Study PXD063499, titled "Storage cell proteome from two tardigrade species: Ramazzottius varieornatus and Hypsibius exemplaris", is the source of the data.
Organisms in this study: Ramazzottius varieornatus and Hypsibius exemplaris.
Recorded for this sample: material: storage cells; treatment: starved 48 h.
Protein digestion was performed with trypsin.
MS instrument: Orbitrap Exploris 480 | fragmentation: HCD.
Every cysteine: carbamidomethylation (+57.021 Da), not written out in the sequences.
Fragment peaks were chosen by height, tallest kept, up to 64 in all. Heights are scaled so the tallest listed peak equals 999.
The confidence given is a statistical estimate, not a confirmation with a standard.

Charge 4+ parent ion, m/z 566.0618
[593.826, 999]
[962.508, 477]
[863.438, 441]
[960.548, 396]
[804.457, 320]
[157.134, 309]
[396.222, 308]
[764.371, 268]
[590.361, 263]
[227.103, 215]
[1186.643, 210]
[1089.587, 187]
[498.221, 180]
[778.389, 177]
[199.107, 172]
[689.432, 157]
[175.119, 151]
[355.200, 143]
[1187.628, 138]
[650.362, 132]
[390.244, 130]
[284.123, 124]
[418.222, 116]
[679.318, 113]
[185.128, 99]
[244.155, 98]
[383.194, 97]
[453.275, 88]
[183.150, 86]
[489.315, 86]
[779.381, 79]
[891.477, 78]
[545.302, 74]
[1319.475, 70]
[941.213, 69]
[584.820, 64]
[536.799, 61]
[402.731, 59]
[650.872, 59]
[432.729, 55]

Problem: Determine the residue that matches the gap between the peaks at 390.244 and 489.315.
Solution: Spacing 99.071 -> valine (V), residue mass 99.068.

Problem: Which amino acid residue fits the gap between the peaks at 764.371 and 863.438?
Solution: The gap comes to 99.067. The residue that fits is valine (V), residue mass 99.068.

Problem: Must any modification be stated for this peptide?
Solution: No, nothing to report.

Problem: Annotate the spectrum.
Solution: y11^2 (593.826) | b9 (962.508) | b8 (863.438) | y9 (960.548) | y7 (804.457) | a2 (157.134) | y11^3 (396.222) | b7 (764.371) | y5 (590.361) | int PE (227.103) | y11 (1186.643) | y10 (1089.587) | int PEGVD (498.221) | b15-NH3^2 (778.389) | int PE-CO (199.107) | y6 (689.432) | y1 (175.119) | y12^2 (650.362) | y3 (390.244) | int PEG (284.123) | b2 (185.128) | int PEGV (383.194) | y4 (489.315) | y10^2 (545.302) | y11-H2O^2 (584.820) | y7^2 (402.731)

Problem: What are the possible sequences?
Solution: AIQAHQDVVIPEGVDVTVSKR, very strong, 99%

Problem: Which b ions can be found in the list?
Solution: b2, b7, b8 and b9.

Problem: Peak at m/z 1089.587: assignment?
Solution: For m/z 1089.587, the assignment is y10: the last 10 residues (EGVDVTVSKR), charge 1+.

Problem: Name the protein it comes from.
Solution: Large ribosomal subunit protein uL6 (RvY_00639-1, A0A1D1UNA8, Ramazzottius varieornatus), residues 3 to 23.